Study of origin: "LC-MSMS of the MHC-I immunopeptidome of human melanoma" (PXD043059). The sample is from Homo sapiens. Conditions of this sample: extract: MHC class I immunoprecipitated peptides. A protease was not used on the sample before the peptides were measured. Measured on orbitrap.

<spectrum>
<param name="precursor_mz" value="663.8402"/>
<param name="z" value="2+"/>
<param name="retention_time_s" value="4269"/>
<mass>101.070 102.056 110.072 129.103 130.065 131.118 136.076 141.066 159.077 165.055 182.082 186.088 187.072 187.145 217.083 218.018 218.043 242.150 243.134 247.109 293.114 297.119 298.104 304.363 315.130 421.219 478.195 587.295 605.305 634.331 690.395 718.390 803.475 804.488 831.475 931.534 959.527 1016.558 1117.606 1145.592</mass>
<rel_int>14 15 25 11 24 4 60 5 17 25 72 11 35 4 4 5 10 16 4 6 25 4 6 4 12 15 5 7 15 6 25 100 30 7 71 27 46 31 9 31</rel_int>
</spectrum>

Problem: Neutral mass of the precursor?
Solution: The neutral mass is 1325.666 Da, from (m/z − 1.00728) × 2.

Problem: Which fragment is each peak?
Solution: 101.070 is immonium Q, 102.056 is immonium E, 136.076 is immonium Y, 159.077 is int GE-CO, 182.082 is y(1), 186.088 is int QG, 187.072 is int GE, 242.150 is int LQ, 293.114 is y(2)-H2O, 297.119 is int QGE-H2O, 315.130 is int QGE, 421.219 is b(3), 478.195 is y(4)-H2O, 587.295 is b(5)-H2O, 605.305 is b(5), 690.395 is a(6), 718.390 is b(6), 803.475 is a(7), 831.475 is b(7), 931.534 is a(8), 959.527 is b(8), 1016.558 is b(9), 1117.606 is a(10), 1145.592 is b(10)

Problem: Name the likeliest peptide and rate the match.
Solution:
1. RTYPSLLQGEY - 99%

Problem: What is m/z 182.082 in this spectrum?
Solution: The identity of the m/z 182.082 peak is y(1): the last residue (Y), charge 1+.

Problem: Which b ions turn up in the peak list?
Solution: b3, b5, b6, b7, b8, b9 and b10.